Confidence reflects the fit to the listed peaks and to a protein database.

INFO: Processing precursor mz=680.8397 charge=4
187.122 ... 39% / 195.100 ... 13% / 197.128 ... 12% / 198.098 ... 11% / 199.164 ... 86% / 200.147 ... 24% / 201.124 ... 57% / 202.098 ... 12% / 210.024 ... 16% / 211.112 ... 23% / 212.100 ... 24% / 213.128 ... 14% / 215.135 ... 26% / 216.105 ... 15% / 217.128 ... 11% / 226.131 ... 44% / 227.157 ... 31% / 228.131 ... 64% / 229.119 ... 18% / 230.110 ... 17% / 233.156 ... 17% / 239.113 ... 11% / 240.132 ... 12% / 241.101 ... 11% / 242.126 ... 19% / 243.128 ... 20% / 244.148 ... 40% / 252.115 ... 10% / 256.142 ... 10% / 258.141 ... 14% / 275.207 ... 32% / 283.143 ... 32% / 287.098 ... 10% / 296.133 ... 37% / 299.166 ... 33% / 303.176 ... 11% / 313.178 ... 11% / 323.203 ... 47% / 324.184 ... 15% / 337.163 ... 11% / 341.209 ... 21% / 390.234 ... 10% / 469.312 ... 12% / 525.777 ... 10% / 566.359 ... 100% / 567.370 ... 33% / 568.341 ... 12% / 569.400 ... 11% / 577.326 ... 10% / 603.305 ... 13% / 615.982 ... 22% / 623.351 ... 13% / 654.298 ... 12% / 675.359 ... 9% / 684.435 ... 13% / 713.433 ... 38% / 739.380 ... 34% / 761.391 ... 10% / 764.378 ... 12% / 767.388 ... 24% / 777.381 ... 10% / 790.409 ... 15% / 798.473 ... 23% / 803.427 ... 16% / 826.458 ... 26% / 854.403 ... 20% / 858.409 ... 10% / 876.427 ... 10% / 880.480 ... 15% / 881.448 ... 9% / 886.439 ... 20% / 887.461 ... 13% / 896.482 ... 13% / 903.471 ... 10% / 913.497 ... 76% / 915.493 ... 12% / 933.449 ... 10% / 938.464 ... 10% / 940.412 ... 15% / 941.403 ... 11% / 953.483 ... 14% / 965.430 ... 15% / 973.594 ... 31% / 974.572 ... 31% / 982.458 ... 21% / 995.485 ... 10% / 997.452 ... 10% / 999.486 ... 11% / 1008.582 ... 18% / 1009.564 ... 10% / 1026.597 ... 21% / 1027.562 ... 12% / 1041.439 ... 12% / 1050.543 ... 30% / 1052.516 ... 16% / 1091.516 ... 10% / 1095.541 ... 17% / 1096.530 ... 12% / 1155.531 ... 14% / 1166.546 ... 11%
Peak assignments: y(2) +KK 275.207, y(3) +D 390.234, y(5) +WY 739.380, y(6) +D 854.403, y(7) +Q 982.458, y(8) +I 1095.541, y(12)(2+) 790.409, y(13)(2+) +D(+57.02) 876.427, y(14)(2+) +N 933.449, b(2) +VQ 228.131, b(3) +A 299.166, y(7)-17 965.430, b(2)-17 211.112
Possible identities:
* VQALEEANND(+57.02)LENKIQDWYDKK, 35%
* other, 65%

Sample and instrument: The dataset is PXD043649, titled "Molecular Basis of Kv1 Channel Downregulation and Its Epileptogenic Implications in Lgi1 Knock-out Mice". Material from Mus musculus was analysed. Recorded for this sample: extract: anti-Kv1.2 immunoprecipitate (CHAPS-solubilised). For digestion, trypsin was used. The instrument was Q Exactive.